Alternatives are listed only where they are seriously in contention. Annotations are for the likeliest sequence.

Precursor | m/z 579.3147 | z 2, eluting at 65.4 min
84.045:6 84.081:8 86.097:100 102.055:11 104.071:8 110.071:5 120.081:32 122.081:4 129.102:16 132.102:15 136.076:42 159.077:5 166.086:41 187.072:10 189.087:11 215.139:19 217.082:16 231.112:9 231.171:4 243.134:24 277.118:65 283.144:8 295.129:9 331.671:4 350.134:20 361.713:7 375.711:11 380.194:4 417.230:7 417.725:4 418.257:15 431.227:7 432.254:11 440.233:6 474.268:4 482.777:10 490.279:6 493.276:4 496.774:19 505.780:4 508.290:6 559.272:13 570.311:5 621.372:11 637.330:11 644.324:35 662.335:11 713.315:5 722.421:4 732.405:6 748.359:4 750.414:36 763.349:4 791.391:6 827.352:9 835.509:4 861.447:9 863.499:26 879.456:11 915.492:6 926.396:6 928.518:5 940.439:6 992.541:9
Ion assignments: y1 at 166.086; y2 at 295.129; y7 at 915.492; b2 at 243.134; b4 at 508.290; b5 at 637.330; b6 at 750.414; b6 2+ at 375.711; b7 at 863.499; b7 2+ at 432.254; b8 at 992.541; b8 2+ at 496.774; y2-H2O at 277.118; b4-H2O at 490.279; b6-H2O at 732.405; a2 at 215.139; a6 at 722.421; a7 at 835.509; p-H2O 2+ at 570.311; int(HEL) at 380.194; int(HELI) at 493.276; Imm-E-H2O at 84.045; Imm-K-NH3 at 84.081; Imm-L/I at 86.097; Imm-E at 102.055; Imm-H at 110.071; Imm-F at 120.081
Peptide candidates:
#1 LEKHELIEF - 99%
Calculated mass: 1156.6128 Da
Precursor error: +1.7 ppm
Explained intensity: 57%
Backbone bonds with an ion: 6 of 8
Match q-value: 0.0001
Source protein: Clathrin heavy chain 1 (CLTC, Q00610)
Taxon: Homo sapiens
Precursor neutral mass: 1156.615 Da
Order not fixed by the main ion series: L1-E2, K3-H4

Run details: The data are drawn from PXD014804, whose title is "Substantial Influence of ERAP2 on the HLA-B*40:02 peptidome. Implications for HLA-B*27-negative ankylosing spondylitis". Sampled organism(s): Homo sapiens. Experimental condition: strain: HMy2.C1R transfected with HLA-B*40:02; material: B lymphoblastoid cells; extract: HLA class I-bound peptides (W6/32 immunoaffinity, acid elution). The samples were not digested with a protease. Recorded with HCD fragmentation (instrument: Q Exactive).